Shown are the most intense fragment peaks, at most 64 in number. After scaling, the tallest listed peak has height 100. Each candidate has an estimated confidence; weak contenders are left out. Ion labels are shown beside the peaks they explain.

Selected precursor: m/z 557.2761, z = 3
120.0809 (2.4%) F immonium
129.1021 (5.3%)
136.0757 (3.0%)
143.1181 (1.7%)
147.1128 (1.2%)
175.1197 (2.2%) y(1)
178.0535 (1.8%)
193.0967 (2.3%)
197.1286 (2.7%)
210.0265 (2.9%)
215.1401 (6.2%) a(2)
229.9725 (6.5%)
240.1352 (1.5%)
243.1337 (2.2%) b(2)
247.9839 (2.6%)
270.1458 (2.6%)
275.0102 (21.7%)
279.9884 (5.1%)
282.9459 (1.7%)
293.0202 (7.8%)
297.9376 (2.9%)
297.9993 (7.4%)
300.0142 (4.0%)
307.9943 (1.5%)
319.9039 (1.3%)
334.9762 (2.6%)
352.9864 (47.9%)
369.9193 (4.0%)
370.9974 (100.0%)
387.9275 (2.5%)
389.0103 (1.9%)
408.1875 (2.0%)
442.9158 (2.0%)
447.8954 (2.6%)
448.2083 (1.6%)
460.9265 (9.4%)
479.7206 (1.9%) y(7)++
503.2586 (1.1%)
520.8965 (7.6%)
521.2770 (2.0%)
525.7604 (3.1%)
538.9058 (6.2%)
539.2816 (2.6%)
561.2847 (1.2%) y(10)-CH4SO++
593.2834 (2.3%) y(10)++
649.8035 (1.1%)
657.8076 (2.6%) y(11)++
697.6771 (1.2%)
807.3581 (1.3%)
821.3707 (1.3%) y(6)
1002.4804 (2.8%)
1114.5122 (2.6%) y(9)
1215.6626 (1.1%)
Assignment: ELLEAGVHFGH(cam)M(ox)TR (35%)
Neutral mass: 1668.806 Da

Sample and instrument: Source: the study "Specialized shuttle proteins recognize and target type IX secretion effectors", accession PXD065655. The sample comes from Flavobacterium johnsoniae. Experimental condition: strain: CJ1827 (streptomycin-resistant derivative of ATCC 17061); material: cell lysate; medium: Casitone Yeast Extract (CYE); extract: anti-GFP co-immunoprecipitation after DSSO cross-linking. enzyme=trypsin. Instrument | Q Exactive Plus. Fragments with a clear isotope pattern were recalculated as singly charged ions.